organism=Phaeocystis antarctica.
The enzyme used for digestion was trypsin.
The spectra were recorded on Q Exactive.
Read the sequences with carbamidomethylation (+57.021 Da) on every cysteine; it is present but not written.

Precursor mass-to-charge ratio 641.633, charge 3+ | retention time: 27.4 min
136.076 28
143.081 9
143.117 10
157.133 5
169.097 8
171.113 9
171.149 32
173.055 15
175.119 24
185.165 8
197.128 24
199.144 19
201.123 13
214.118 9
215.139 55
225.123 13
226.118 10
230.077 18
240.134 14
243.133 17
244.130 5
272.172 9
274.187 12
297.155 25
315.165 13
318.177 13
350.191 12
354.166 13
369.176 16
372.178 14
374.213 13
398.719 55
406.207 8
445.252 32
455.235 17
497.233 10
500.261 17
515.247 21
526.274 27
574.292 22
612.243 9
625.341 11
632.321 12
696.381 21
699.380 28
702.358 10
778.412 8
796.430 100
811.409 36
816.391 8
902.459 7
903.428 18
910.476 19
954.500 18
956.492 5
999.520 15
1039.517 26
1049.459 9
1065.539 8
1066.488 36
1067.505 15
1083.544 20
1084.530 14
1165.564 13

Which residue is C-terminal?
Arginine, i.e. R.

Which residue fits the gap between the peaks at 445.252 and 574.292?
Taking the difference yields 129.040, in agreement with glutamate (E), residue mass 129.043.

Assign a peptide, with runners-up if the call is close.
GDGLGDDKVYSNQEAAQR, secure

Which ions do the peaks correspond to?
1066.488 [y9], 445.252 [y4], 136.076 [immonium Y], 175.119 [y1], 574.292 [y5], 230.077 [b3], 903.428 [y8], 173.055 [b2], 374.213 [y3], 1165.564 [y10], 702.358 [y6], 1049.459 [y9-17], 816.391 [y7]

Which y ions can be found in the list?
y1, y3, y4, y5, y6, y7, y8, y9 and y10.

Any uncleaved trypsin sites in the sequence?
1 missed: after K8.

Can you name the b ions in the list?
b2 and b3.

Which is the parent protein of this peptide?
Calponin-homology (CH) domain-containing protein (PANT1444_LOCUS13318, A0A7S0EW11), residues 18 to 35.